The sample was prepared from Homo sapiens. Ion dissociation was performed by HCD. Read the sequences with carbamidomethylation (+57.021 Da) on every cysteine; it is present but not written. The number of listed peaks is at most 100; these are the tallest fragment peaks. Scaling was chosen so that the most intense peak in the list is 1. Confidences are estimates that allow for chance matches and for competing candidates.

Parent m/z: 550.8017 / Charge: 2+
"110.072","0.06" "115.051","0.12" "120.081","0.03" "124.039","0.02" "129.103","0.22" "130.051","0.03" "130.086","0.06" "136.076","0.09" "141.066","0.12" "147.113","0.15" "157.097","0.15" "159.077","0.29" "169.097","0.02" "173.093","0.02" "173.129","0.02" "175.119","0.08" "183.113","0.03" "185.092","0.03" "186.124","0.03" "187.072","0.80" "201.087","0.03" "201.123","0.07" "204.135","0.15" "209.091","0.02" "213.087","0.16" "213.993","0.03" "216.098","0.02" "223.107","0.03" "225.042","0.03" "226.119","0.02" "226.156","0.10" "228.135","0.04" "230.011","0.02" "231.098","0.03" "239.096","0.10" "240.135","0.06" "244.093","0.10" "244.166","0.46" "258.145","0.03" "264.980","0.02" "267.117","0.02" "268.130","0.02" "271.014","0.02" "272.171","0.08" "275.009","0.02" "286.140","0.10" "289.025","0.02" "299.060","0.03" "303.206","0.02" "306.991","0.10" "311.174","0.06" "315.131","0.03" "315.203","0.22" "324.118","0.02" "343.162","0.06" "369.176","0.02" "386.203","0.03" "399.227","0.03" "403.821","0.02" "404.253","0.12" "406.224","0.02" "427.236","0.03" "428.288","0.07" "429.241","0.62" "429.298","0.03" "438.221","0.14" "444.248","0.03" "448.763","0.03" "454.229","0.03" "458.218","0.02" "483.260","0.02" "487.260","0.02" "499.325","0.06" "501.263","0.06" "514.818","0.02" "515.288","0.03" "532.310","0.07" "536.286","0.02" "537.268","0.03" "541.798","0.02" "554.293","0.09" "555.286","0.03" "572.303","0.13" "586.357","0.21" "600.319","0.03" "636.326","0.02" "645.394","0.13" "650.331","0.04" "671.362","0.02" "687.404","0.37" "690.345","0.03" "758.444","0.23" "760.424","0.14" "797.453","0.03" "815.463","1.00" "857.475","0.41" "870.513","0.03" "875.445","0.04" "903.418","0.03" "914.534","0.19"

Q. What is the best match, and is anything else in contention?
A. {"GEVGATSALAPK": "99%"}

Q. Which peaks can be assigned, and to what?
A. 129.10 (y1-H2O) | 130.09 (y1-NH3) | 147.11 (y1) | 157.10 (internal VG) | 159.08 (a2) | 169.10 (internal AP) | 173.09 (internal AT) | 187.07 (b2) | 226.16 (y2-H2O) | 228.14 (internal VGA) | 244.17 (y2) | 258.15 (a3) | 268.13 (b3-H2O) | 286.14 (b3) | 315.20 (y3) | 343.16 (b4) | 399.23 (y9-H2O²⁺) | 428.29 (y4) | 448.76 (y10-H2O²⁺) | 499.33 (y5) | 541.80 (parent-H2O²⁺) | 586.36 (y6) | 687.40 (y7) | 758.44 (y8) | 797.45 (y9-H2O) | 815.46 (y9) | 914.53 (y10)

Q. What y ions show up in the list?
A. y1, y2, y3, y4, y5, y6, y7, y8, y9 and y10.

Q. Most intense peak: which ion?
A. The peak at m/z 815.463 belongs to y9, i.e. the last 9 residues (GATSALAPK), charge 1+.